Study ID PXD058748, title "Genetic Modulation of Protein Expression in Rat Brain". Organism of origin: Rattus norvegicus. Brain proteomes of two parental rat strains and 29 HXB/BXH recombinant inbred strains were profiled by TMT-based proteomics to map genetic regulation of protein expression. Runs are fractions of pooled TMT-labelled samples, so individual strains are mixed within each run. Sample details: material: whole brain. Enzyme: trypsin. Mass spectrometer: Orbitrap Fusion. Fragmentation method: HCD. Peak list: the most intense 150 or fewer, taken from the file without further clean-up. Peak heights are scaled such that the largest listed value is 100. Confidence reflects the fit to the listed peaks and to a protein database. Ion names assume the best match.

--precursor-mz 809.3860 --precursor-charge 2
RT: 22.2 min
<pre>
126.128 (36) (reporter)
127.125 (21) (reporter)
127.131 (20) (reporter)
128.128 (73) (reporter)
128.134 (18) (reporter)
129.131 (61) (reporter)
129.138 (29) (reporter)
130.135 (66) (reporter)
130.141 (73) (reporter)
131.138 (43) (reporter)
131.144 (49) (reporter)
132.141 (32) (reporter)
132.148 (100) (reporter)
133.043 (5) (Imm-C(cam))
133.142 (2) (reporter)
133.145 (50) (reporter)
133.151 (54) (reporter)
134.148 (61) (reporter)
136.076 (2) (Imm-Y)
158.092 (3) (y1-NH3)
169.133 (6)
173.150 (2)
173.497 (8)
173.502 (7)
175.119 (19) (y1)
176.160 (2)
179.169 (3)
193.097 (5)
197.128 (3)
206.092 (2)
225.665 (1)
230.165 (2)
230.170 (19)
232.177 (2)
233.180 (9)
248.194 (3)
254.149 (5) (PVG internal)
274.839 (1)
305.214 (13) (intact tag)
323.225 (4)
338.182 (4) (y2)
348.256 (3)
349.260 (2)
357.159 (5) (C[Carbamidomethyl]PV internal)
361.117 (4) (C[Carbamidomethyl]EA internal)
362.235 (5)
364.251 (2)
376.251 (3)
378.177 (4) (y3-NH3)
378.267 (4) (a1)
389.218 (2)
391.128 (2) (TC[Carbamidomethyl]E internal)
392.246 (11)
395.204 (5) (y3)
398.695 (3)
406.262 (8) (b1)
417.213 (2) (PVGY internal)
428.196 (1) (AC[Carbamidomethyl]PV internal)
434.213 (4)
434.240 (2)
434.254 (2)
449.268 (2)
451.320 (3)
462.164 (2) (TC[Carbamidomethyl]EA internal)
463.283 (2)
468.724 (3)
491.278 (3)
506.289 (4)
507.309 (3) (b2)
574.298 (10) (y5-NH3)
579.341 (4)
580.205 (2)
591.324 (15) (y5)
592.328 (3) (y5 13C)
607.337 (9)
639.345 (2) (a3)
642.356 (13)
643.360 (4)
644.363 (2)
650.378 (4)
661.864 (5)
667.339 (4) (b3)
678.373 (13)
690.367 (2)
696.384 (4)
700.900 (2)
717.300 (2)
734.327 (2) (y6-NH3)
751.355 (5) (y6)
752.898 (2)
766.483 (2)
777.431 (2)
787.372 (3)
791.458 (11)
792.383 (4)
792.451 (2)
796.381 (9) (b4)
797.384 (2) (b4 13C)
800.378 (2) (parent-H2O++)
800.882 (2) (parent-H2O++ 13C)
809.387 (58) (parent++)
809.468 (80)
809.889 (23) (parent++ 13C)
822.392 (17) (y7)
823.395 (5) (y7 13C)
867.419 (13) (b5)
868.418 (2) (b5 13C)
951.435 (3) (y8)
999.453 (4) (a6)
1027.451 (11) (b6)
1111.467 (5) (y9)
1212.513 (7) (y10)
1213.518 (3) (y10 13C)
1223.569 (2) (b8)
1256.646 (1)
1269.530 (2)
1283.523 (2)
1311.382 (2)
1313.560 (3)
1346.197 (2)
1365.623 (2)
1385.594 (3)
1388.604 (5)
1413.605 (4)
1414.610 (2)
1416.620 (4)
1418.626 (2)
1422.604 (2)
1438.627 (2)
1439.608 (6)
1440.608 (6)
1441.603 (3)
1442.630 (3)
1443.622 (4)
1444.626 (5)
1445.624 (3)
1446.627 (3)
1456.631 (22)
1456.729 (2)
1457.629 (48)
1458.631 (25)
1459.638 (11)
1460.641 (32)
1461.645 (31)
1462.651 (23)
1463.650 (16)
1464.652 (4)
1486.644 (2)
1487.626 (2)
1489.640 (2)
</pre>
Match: [TMTpro]-TTC[Carbamidomethyl]EAC[Carbamidomethyl]PVGYR
Conf.: 0.99
Modified residues: a TMTpro tag on the N-terminus, carbamidomethylation on C3 and carbamidomethylation on C6
Calculated mass: 1616.7612 Da
Mass error: -2.3 ppm
Bonds covered: 9 of 10
Protein: von Willebrand factor (Vwf, F1M957)
Protein positions: 2621-2631
Protein's organism: Rattus norvegicus
Precursor neutral mass: 1616.757 Da
Stretches of unproven order: P7-V8